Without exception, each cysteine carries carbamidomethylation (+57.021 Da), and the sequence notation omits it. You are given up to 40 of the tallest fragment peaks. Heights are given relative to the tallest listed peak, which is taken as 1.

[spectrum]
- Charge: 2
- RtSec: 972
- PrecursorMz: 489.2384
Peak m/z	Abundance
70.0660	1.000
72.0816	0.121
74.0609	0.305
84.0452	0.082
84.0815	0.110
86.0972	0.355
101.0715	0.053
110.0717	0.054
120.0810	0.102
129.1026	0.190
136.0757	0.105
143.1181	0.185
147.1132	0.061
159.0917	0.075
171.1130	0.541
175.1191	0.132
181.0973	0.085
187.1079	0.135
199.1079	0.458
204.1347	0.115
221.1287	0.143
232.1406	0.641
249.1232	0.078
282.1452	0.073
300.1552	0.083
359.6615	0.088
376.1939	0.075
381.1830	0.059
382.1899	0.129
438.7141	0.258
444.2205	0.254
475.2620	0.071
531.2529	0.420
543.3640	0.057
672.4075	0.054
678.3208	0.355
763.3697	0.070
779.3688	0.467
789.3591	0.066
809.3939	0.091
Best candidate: TPTFSPDGR, probability 0.99
Mods: none | Calculated monoisotopic mass: 976.4614 Da | Error: +0.9 ppm | Share of listed intensity explained: 70% | Cleavages seen: 7 of 8 | Organism: Myxococcus xanthus | Observed mass: 976.462 Da | Stretches of unproven order: P6-D7
Matched peaks:
imm P	70.07
y2	232.14
a2	171.11
y7	779.37
b2	199.11
y5	531.25
y6	678.32
a1	74.06
y8(2+)	438.71
y4	444.22
internal TF-CO	221.13
y1	175.12
imm F	120.08
b2-H2O	181.10
b3	300.16
internal TF	249.12
b3-H2O	282.15
y7-H2O(2+)	381.18

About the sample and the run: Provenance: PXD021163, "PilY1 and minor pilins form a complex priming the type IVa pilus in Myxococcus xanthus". The sample derives from Myxococcus xanthus DK 1622. Sample conditions: strain: DK1622 derivative. The protein sample was treated with trypsin for digestion. Acquisition was done on Q Exactive.